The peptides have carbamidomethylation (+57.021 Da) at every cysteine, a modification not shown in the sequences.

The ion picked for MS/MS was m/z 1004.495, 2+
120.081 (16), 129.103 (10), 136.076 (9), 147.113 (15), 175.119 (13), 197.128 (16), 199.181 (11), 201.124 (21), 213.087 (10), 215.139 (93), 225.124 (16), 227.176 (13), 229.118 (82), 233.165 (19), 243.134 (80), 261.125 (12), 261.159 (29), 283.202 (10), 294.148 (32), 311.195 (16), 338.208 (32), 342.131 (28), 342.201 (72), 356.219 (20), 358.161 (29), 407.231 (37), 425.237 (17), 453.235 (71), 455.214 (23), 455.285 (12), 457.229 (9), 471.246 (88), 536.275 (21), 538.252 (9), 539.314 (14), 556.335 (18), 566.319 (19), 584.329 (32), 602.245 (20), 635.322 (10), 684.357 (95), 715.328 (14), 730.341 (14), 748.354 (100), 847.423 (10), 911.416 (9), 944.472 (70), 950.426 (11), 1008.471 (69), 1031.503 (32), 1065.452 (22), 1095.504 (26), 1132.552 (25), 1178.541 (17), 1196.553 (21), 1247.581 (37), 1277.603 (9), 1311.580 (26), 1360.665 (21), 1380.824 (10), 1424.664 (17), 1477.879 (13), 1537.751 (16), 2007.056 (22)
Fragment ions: 147.113 y1; 294.148 y2; 407.231 y3; 536.275 y4; 748.354 y6; 911.416 y7; 1008.471 y8; 1095.504 y9; 1196.553 y10; 1311.580 y11; 1424.664 y12; 1537.751 y13; 243.134 b2; 356.219 b3; 471.246 b4; 584.329 b5; 129.103 y1-H2O; 684.357 y6-CH4SO; 730.341 y6-H2O; 847.423 y7-CH4SO; 944.472 y8-CH4SO; 1031.503 y9-CH4SO; 1132.552 y10-CH4SO; 1178.541 y10-H2O; 1247.581 y11-CH4SO; 1360.665 y12-CH4SO; 225.124 b2-H2O; 338.208 b3-H2O; 453.235 b4-H2O; 566.319 b5-H2O; 215.139 a2; 556.335 a5; 199.181 internal IL-CO; 201.124 internal LD-CO; 213.087 internal PD; 227.176 internal IL; 229.118 internal LD; 261.125 internal PY; 342.131 internal PDE; 342.201 internal ILD; 358.161 internal DEL; 455.214 internal PDEL; 455.285 internal ILDL; 457.229 internal DLLD; 602.245 internal PYPDE; 715.328 internal PYPDEL; 136.076 imm Y
Peptide: EILDLLDTSPYPDELM(ox)K, 99%
Modifications: oxidation on M16
Molecular formula: C89H142N18O32S
Measured neutral mass: 2006.975 Da
Order taken from the database: E1-I2, P12-D13

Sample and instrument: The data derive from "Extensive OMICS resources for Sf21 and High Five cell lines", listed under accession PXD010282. Species in the dataset: Spodoptera frugiperda and Trichoplusia ni. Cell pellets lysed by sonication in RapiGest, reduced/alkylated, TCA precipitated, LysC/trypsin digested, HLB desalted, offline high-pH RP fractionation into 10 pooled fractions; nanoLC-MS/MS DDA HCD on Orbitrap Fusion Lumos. Sample details: strain: Sf21; material: cells; extract: tryptic peptides, high pH reversed-phase prefractionated; method: MaxQuant Andromeda peak list, HCD FTMS. Proteolysis was carried out with trypsin. Peaks come from MaxQuant's processed lists, in which most multiply charged fragments are given as 1+.